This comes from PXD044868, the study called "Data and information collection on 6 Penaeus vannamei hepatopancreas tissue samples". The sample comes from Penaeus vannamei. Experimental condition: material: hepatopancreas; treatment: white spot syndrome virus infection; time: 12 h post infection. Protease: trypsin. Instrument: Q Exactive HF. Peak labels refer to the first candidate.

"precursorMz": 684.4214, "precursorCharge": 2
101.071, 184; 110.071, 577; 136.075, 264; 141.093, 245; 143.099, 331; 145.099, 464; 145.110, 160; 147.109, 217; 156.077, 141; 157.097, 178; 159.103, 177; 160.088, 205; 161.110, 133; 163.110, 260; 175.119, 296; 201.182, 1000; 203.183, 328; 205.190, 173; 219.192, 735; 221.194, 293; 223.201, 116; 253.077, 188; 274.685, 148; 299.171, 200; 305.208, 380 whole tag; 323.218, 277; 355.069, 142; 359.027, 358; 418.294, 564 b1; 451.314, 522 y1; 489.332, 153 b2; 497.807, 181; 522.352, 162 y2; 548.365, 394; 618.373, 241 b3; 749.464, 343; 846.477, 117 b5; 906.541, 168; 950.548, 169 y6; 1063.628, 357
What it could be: {"(itraq8)-LAEVEAK(itraq8)": "95%"}
Theoretical neutral mass: 1366.8281 Da; Precursor mass error: +0.1 ppm; Intensity explained: 20%; Bonds covered: 5 of 6; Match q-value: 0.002; Observed mass: 1366.828 Da; Order not fixed by the main ion series: V4-E5